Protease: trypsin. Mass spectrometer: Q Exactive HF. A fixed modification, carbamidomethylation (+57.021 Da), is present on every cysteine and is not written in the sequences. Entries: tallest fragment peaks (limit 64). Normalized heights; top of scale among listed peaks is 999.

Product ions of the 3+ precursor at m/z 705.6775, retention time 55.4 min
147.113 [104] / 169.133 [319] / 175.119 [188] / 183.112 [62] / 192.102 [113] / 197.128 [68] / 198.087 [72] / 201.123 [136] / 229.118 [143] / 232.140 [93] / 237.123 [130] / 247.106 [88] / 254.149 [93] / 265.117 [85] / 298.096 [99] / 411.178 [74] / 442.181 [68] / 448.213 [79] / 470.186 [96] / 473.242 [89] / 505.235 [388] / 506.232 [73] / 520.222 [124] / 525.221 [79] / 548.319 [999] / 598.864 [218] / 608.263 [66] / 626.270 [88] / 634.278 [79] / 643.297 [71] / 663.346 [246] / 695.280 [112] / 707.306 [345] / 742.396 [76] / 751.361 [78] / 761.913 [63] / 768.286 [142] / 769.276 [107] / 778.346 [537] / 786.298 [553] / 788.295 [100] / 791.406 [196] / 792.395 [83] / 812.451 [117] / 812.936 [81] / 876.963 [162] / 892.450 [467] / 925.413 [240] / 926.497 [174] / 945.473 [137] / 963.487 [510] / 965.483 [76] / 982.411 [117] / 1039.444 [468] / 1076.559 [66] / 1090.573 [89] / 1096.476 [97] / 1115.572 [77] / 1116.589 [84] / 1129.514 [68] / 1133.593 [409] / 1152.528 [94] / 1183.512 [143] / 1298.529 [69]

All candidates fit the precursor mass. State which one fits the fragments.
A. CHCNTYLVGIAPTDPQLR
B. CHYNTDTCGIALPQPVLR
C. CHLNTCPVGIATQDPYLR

C, peptide CHLNTCPVGIATQDPYLR.

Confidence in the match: 0.99
Peaks accounted for:
* 548.319 = y4
* 786.298 = b6
* 963.487 = y8
* 1039.444 = b9
* 892.450 = y7
* 1133.593 = y10
* 169.133 = int PV-CO
* 663.346 = y5
* 791.406 = y6
* 175.119 = y1
* 768.286 = b6-H2O
* 945.473 = y8-H2O
* 520.222 = b9^2
* 769.276 = b6-NH3
* 298.096 = b2
* 1152.528 = b10
* 254.149 = int PVG
* 473.242 = y8-H2O^2
* 626.270 = b5
* 525.221 = b4
* 1115.572 = y10-H2O
* 411.178 = b3
* 197.128 = int PV
* 442.181 = b7^2
* 608.263 = b5-H2O